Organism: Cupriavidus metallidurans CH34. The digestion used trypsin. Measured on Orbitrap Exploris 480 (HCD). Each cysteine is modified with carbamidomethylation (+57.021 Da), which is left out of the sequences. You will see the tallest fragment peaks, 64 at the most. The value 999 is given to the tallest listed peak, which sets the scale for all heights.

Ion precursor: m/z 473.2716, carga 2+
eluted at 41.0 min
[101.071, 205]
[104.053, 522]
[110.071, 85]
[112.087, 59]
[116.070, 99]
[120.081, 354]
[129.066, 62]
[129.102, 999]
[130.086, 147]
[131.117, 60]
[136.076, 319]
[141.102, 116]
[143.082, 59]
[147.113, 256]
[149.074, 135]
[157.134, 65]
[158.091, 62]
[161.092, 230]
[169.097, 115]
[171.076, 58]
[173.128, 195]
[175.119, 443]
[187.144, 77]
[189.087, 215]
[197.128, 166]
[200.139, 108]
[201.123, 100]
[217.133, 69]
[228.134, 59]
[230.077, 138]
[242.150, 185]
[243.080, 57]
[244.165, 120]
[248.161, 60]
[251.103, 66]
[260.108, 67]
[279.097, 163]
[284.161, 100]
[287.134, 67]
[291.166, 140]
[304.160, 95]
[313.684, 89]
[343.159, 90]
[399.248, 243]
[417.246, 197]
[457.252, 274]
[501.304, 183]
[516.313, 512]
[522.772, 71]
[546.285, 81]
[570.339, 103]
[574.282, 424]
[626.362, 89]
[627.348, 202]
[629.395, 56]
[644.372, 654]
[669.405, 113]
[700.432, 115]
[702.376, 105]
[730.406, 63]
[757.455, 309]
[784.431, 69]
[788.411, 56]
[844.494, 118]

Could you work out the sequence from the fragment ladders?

The precursor is at m/z 473.2716, its charge is 2+, and its neutral mass is 944.529 Da.

y ladder (C-terminus first), start = water + proton (19.018):
y1 175.119: +156.101 = R
y2 304.160: +129.041 = E
y3 417.246: +113.086 = L/I
y4 516.313: +99.067 = V
y5 644.372: +128.059 = Q
y6 757.455: +113.083 = L/I
y7 844.494: +87.039 = S
The gap from the last y ion to the whole peptide (MH+) is 101.04, which corresponds to T

TSIQVIER is the matched peptide, and its calculated mass is 944.529 Da. The mass differences alone cannot distinguish L from I.

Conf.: 0.99
Labelled peaks: {"101.07": "imm(Q)", "112.09": "imm(R-NH3)", "158.09": "y1-NH3", "161.09": "a2", "171.08": "b2-H2O", "175.12": "y1", "189.09": "b2", "284.16": "b3-H2O", "287.13": "y2-NH3", "304.16": "y2", "313.68": "y5-H2O²⁺", "417.25": "y3", "516.31": "y4", "626.36": "y5-H2O", "627.35": "y5-NH3", "644.37": "y5", "757.46": "y6", "844.49": "y7"}
Likely also present: YDVLPANR, 2+, precursor 474.25. Ions: b2 279.10, y4 457.25, y5 570.34, y6 669.41, y7 784.43